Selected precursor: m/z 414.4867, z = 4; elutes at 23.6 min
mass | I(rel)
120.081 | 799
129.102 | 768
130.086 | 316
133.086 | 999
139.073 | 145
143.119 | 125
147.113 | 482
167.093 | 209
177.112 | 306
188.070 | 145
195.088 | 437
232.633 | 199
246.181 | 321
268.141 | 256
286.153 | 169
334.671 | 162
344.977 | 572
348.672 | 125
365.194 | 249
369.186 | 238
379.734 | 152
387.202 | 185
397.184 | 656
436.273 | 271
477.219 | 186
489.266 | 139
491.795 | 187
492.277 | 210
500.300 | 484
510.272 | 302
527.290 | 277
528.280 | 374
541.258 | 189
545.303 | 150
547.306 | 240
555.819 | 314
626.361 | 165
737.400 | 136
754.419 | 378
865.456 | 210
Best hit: ERELQQIRINEVK [0.99]
Modified residues: none
Chemical formula: C70H123N23O23
Calculated mass: 1653.9162 Da
Precursor mass error: +0.9 ppm
Intensity explained: 46%
Species: Homo sapiens
What each peak is: 129.102 (y1-H2O), 130.086 (y1-NH3), 147.113 (y1), 246.181 (y2), 268.141 (b2-H2O), 286.153 (b2), 379.734 (y6++), 387.202 (a3), 397.184 (b3-H2O), 436.273 (y7++), 489.266 (y4), 491.795 (y8-NH3++), 500.300 (y8++), 510.272 (b4-H2O), 527.290 (b8++), 528.280 (b4), 555.819 (y9-NH3++)

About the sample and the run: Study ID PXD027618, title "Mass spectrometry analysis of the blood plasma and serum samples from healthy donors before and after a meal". Species: Homo sapiens. Experimental condition: material: blood serum; clinical group: healthy; extract: endogenous peptides (below 10 kDa ultrafiltrate, C18 desalted). Prep note: protease digestion skipped. MS used: Q Exactive HF.